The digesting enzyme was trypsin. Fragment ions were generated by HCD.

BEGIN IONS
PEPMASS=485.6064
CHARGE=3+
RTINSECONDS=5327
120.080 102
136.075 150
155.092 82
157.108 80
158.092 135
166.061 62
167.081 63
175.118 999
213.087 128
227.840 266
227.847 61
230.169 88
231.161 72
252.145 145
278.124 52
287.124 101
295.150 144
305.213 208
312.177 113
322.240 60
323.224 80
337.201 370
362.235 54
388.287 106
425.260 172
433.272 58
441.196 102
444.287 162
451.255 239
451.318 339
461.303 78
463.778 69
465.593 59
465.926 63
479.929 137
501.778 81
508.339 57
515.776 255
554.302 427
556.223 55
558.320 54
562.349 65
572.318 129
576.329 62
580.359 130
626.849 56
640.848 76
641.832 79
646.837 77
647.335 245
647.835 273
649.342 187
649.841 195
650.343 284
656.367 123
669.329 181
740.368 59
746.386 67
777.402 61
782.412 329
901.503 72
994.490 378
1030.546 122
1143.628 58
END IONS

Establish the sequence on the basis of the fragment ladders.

The neutral mass of the precursor (m/z 485.6064, 3+) is 1453.797 Da.

y series, read from the C-terminus, beginning at water plus a proton (19.018):
y1 175.118: +156.100 = R
y2 312.177: +137.059 = H
y3 425.260: +113.083 = L/I
y4 554.302: +129.042 = E
y5 669.329: +115.027 = D
y6 782.412: +113.083 = L/I
y8 994.490: +212.078 = a gap (could be D + P, in either order)
The gap from the last y ion to the whole peptide (MH+) is 460.31, which corresponds to R with the terminal +304.21

b series read N-terminus first; origin at a proton (1.007):
b(n) 901.503: +900.496 = a stretch that the mass alone does not identify
b(n) 1030.546: +129.043 = E
b(n) 1143.628: +113.082 = L/I
From the end of the b ladder to the whole peptide (MH+, less water): 293.17 = a gap (could be H + R, in either order)

Partial sequence: (tmtpro)-R<gap 212.078>LDELHR. Mass does not tell L from I, so L stands for either.

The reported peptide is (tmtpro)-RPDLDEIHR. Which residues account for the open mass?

212.078 = PD (calculated 212.080)
The whole peptide comes to 1453.796 Da, against 1453.797 measured.

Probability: 99%
Explained peaks: y_1 at 175.118, y_4 at 554.302, y_8 at 994.490, b_3++ at 337.201, y_6 at 782.412, b_6++ at 515.776, b_5++ at 451.255, tag ion at 305.213, y_5 at 669.329, y_3 at 425.260, y_2-NH3 at 295.150, p-NH3+++ at 479.929, y_1-NH3 at 158.092, b_7++ at 572.318, int. PD at 213.087, b_3-NH3 at 656.367, b_6 at 1030.546, y_2 at 312.177, int. PDLD at 441.196, y_1-H2O at 157.108, b_8++ at 640.848, b_5 at 901.503, b_1++ at 231.161, b_7 at 1143.628